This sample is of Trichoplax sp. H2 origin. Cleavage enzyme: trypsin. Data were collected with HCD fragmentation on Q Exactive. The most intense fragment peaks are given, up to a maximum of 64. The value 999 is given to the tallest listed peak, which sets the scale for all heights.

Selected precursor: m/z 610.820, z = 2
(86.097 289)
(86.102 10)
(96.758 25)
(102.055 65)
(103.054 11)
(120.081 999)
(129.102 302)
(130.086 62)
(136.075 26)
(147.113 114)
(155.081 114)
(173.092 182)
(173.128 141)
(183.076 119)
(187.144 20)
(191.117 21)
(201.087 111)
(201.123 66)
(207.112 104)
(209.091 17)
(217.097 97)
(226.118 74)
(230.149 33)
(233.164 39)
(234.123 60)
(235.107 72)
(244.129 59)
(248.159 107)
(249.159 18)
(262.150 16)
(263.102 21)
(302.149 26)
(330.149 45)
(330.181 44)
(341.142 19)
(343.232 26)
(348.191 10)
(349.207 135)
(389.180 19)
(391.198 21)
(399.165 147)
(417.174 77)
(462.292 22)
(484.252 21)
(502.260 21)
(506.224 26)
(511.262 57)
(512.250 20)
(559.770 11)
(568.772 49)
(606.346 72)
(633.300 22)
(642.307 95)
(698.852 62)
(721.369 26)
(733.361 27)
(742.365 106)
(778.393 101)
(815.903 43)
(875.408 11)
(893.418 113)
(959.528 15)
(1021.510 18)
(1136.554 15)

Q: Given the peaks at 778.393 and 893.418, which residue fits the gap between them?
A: The match is aspartate (D): gap 115.025, residue mass 115.027.

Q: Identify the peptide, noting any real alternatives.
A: KAKDGYYFTK
Certainty: secure
Other candidates: none close

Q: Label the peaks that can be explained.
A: immonium F at 120.08, y1 at 147.11, y7 at 893.42, y2 at 248.16, y6 at 778.39, y1-17 at 130.09, y8^2+ at 511.26, y2-18 at 230.15, immonium Y at 136.08, y5 at 721.37, y8-18^2+ at 502.26, y8 at 1021.51, y7-18 at 875.41

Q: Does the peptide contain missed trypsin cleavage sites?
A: n = 2; after K1 and K3.

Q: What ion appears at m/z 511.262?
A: The identity of the m/z 511.262 peak is y8^2+: the last 8 residues (KDGYYFTK), charge 2+.

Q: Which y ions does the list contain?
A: y1, y2, y5, y6, y7 and y8.

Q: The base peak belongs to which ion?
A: That peak, m/z 120.081, is immonium F: the immonium ion of phenylalanine.